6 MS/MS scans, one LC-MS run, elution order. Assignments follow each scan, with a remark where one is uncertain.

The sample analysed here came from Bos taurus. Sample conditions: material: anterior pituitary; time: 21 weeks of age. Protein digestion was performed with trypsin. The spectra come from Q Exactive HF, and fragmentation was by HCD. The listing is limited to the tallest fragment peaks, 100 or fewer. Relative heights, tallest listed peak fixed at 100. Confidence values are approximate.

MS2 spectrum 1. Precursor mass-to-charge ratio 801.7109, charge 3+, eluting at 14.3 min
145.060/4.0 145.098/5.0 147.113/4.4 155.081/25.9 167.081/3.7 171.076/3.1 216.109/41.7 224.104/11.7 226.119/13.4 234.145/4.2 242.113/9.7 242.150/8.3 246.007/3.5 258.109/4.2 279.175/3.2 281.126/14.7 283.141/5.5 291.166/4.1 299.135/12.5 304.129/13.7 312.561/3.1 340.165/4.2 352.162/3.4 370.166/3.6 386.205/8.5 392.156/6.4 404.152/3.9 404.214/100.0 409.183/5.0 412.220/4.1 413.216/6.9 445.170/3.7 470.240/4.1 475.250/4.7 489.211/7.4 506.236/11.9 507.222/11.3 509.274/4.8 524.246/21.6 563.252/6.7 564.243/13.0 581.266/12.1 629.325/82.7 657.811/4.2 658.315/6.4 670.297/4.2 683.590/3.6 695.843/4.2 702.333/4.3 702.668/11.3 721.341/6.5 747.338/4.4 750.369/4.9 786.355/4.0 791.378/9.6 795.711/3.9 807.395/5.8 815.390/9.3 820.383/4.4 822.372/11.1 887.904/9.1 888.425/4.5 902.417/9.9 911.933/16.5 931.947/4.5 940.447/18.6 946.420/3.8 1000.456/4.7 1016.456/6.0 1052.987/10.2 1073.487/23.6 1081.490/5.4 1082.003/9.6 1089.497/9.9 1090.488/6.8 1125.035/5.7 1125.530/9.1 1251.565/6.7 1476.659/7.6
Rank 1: GPSGPQGPSGPP(+15.99)GP(+15.99)KGNSGEPGAP(+15.99)GSK
Match probability: 65%
Could also be: GPSGPQGPSGP(+15.99)P(+15.99)GPKGNSGEPGAP(+15.99)GSK (5%)
Positional isomers that this scan does not fully resolve.
Fragment assignments for the first candidate: 404.214 is y4, 629.325 is y7, 155.081 is b2, 1073.487 is y12, 524.246 is b6, 940.447 is y21++, 911.933 is y20++, 281.126 is b4-H2O, 226.119 is internal-PQ, 564.243 is b7-NH3, 299.135 is b4, 581.266 is b7, 506.236 is b6-H2O, 224.104 is b3-H2O, 507.222 is b6-NH3, 822.372 is b10, 1052.987 is y23++, 902.417 is y10, 1089.497 is b13, 242.113 is b3, 791.378 is y17++, 815.390 is y9, 887.904 is b20++, 1125.530 is y25++ isotope, 386.205 is y4-H2O, 242.150 is internal-P(+15.99)K, 413.216 is internal-P(+15.99)KGN, 563.252 is b7-H2O, 721.341 is y24+++, 658.315 is y14++ isotope, 1016.456 is y11, 1125.035 is y25++, 283.141 is internal-GPQ, 509.274 is internal-PP(+15.99)GP(+15.99)K, 475.250 is y5, 1000.456 is b23++, 147.113 is y1, 747.338 is b9-H2O, 234.145 is y2, 657.811 is y14++, 258.109 is internal-P(+15.99)GS, 291.166 is y3, 412.220 is internal-P(+15.99)GP(+15.99)K, 145.060 is internal-SG, 786.355 is b18-NH3++, 795.711 is p-H2O+++, 171.076 is internal-P(+15.99)G

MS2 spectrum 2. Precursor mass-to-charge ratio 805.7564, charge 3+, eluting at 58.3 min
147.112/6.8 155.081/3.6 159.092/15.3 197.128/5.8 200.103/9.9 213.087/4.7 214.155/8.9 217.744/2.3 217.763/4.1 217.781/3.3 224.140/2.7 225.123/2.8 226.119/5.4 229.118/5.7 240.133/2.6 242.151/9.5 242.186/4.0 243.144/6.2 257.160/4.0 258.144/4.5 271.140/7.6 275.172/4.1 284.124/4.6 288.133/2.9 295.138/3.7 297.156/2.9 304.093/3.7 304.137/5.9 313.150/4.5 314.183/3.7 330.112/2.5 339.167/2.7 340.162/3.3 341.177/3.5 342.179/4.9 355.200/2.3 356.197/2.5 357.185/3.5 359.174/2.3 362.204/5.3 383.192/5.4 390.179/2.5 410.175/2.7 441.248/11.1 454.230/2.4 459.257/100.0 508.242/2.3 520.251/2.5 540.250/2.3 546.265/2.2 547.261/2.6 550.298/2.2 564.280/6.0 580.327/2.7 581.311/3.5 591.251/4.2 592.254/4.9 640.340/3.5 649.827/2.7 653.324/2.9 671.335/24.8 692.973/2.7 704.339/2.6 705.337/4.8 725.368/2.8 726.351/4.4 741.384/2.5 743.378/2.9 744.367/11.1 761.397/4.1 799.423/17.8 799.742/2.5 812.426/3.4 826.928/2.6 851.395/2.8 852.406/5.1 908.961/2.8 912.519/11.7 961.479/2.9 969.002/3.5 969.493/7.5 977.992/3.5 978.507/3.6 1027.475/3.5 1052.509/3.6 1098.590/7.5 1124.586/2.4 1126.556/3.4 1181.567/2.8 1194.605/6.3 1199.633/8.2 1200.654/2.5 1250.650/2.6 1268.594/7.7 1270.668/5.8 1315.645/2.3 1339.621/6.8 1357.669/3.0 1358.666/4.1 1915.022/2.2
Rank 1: QLNNKYPDAVATWLKPDPSQK with an M+2 precursor
Match probability: 99%
Formula: C109H169N29O33
Fragment assignments: 459.257 is y4, 671.335 is y6, 799.423 is y7, 159.092 is Imm-W, 912.519 is y8, 441.248 is y4-H2O, 744.367 is b6-NH3, 242.151 is b2, 214.155 is a2, 1199.633 is y10, 969.493 is b17-NH3++, 1098.590 is y9, 147.112 is y1, 243.144 is internal-NK, 1270.668 is y11, 383.192 is internal-PDAV, 362.204 is y3, 342.179 is internal-LNN, 213.087 is internal-PD, 284.124 is internal-PDA, 258.144 is y2-NH3, 313.150 is internal-PSQ, 275.172 is y2, 761.397 is b6, 242.186 is internal-LK, 257.160 is y2-H2O, 295.138 is internal-PSQ-H2O, 1027.475 is b9-NH3, 581.311 is b5-NH3, 357.185 is internal-NNK, 977.992 is b17++, 969.002 is b17-H2O++, 1126.556 is b10-NH3, 653.324 is y6-H2O, 288.133 is internal-TW, 743.378 is b6-H2O, 225.123 is b2-NH3, 339.167 is b3-NH3, 649.827 is b12-NH3++, 580.327 is b5-H2O, 224.140 is b2-H2O, 826.928 is y15++, 356.197 is b3, 520.251 is internal-NNKY, 454.230 is internal-PDAVA, 359.174 is internal-ATW, 1315.645 is b12

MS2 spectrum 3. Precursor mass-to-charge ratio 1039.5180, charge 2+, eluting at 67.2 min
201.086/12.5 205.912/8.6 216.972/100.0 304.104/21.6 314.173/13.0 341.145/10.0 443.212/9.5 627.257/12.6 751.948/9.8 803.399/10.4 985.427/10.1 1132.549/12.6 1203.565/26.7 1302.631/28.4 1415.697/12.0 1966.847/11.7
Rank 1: AELEYGLVAEAEAEAAEK(+57.02)K
Match probability: 20%
Could also be: AELEYGLVAEAEAEAAE(+57.02)KK (5%); AELEYGLVAEAEAE(+57.02)AAEKK (5%)
Positional isomers that this scan does not fully resolve.
Fragment assignments for the first candidate: 1302.631 is y12, 1203.565 is y11, 314.173 is b3, 1132.549 is y10, 201.086 is b2, 443.212 is b4

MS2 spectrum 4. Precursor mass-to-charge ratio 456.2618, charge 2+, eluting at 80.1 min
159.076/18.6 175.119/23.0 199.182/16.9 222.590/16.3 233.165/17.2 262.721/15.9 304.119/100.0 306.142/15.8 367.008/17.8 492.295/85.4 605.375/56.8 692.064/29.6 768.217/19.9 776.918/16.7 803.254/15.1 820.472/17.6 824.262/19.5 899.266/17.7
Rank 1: TGFLGFLR with an M+1 precursor
Match probability: 98%
Formula: C44H67N11O10; Protein's organism: Bos taurus
Fragment assignments: 492.295 is y4, 605.375 is y5, 175.119 is y1, 159.076 is b2, 306.142 is b3

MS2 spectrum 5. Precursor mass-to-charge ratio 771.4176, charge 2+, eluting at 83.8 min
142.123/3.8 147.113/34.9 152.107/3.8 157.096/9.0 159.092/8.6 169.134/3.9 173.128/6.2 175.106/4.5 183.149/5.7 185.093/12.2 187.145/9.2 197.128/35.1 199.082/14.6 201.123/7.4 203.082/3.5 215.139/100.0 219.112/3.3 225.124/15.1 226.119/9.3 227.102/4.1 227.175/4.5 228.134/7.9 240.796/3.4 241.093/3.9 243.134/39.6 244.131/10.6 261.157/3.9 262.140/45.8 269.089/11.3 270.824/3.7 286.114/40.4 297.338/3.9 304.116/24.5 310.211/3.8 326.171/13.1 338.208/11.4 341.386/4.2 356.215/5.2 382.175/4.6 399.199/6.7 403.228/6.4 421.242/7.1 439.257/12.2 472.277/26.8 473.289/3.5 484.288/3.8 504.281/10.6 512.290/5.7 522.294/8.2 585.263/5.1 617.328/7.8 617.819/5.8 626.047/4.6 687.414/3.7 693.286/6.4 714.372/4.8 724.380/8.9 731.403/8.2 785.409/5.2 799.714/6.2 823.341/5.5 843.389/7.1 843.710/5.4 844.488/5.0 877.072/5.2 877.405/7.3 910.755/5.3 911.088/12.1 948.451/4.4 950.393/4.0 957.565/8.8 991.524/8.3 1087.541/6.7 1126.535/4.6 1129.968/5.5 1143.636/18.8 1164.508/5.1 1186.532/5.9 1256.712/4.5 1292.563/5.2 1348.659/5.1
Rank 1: (+57.02)-NNLGELINTLNAAK
Match probability: 70%
Fragment assignments: 286.114 is b2, 147.113 is y1, 1143.636 is y11, 269.089 is b2-NH3, 957.565 is y9, 731.403 is y7, 201.123 is y2-NH3, 399.199 is b3, 403.228 is y4, 585.263 is b5, 844.488 is y8, 714.372 is y7-NH3, 382.175 is b3-NH3, 1256.712 is y12

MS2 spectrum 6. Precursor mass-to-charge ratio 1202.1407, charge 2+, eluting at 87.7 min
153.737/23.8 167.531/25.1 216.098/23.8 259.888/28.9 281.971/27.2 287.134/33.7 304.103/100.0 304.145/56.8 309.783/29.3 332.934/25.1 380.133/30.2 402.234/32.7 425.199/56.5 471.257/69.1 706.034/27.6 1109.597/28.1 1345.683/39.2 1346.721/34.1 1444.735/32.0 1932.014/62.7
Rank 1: ALSQAPYLGGVGSAGTALLHIYDK with an M+1 precursor
Match probability: 60%
Fragment assignments: 471.257 is b5, 1932.014 is y19, 425.199 is y3, 287.134 is internal-SQA, 1109.597 is y22++, 216.098 is internal-GSA